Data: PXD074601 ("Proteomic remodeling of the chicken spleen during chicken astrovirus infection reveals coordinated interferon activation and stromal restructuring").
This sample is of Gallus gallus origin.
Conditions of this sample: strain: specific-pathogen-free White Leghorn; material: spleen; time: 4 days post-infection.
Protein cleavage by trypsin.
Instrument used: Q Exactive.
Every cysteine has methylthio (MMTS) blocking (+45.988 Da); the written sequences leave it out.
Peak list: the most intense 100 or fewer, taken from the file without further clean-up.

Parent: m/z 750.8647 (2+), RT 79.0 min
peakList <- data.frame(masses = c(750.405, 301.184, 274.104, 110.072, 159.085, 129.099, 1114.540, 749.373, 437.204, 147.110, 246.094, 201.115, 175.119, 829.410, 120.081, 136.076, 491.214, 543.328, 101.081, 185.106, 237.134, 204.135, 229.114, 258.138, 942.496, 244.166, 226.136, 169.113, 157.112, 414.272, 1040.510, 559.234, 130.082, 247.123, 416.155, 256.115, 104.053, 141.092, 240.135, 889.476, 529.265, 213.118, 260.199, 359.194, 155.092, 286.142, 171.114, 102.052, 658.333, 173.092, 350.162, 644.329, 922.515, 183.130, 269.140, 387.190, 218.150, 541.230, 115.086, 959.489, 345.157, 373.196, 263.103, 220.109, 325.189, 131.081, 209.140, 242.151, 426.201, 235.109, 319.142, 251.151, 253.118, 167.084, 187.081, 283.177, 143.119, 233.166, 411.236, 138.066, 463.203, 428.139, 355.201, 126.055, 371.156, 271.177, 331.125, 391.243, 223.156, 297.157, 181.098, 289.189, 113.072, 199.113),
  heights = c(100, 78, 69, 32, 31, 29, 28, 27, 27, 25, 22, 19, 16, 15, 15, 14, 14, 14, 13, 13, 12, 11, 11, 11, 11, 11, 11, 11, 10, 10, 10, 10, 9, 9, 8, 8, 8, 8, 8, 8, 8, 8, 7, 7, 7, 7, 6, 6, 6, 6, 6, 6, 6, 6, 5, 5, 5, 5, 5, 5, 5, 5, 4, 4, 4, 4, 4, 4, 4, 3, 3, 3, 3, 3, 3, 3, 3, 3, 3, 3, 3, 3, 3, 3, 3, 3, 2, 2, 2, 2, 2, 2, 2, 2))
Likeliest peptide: TGDLGDINADDLPGK
Confidence in the match: very high, 99%
Mods: none
Molecular formula: C62H101N17O26
Theoretical neutral mass: 1499.7104 Da
Share of listed intensity explained: 28%
Backbone bonds with an ion: 9 of 14
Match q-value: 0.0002
Protein: Phospholipase A-2-activating protein (PLAA, A0A8V0XVG5)
Peak annotations: [(131.08, "a2+"), (204.14, "y2+"), (274.10, "b3+"), (283.18, "y3-H2O+"), (286.14, "internal-GDL"), (301.18, "y3+"), (359.19, "a4+"), (387.19, "b4+"), (414.27, "y4+"), (426.20, "b5-H2O+"), (529.27, "y10++"), (541.23, "b6-H2O+"), (559.23, "b6+"), (644.33, "y6+"), (829.41, "y8+"), (942.50, "y9+"), (1040.51, "y10-NH3+"), (1114.54, "y11+")]